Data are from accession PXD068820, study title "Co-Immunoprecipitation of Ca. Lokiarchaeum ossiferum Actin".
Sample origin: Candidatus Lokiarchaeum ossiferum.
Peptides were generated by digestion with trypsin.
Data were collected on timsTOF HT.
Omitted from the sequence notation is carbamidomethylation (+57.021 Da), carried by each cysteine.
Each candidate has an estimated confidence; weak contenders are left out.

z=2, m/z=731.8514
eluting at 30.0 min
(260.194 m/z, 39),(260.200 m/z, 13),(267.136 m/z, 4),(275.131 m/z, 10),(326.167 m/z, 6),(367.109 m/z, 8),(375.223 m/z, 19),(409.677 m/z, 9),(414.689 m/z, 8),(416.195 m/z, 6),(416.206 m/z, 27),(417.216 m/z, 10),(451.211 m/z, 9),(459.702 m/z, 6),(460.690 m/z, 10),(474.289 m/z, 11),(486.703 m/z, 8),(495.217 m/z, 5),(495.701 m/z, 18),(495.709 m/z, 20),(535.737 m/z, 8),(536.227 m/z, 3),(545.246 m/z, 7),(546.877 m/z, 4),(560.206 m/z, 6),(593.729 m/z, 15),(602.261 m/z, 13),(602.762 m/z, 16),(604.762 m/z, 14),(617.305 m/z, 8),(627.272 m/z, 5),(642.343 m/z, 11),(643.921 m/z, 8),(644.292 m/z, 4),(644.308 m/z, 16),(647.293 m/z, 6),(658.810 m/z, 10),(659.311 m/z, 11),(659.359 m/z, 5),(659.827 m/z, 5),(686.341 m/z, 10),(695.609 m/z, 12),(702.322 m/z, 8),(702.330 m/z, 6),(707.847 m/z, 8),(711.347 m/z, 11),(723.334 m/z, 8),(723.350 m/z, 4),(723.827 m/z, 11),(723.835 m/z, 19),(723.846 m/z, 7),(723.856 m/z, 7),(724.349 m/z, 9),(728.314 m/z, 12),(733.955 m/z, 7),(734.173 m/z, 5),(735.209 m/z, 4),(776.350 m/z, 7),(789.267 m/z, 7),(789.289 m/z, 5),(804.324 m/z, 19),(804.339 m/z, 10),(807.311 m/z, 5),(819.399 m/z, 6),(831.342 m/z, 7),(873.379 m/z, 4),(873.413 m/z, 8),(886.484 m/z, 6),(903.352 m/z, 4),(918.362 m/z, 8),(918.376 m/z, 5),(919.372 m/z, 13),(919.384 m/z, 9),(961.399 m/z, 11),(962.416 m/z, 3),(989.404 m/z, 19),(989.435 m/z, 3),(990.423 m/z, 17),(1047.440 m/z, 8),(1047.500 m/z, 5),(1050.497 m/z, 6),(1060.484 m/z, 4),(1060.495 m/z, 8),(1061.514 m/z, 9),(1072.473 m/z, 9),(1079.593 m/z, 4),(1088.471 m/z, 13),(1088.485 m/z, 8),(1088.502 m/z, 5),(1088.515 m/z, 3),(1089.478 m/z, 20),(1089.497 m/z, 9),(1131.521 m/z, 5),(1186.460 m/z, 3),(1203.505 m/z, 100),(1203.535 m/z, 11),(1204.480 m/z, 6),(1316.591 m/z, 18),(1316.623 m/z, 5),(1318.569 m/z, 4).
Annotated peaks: 1203.505: b10, 416.206: b3, 804.324: b6, 989.404: b8, 375.223: y3, 1316.591: b11, 644.308: b5, 602.762: b10++ 13C, 260.200: y2, 602.261: b10++, 659.311: b11++ 13C, 474.289: y4, 642.343: y6-NH3, 658.810: b11++, 1088.485: b9, 486.703: b8-NH3++, 535.737: b9-H2O++, 723.334: p-NH3++, 819.399: y7, 627.272: b5-NH3, 918.376: b7, 1047.500: y9, 495.217: b8++, 1060.484: a9, 1186.460: b10-NH3, 536.227: b9-NH3++
Match: RVCPMCNAVDIK
Confidence in the match: secure
Elemental formula: C59H103N19O18S3
Precursor mass error: -0.6 ppm
Bond coverage: 8 of 11
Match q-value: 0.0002
Taxon: Candidatus Lokiarchaeum
Order not fixed by the main ion series: R1-C3, P4-M5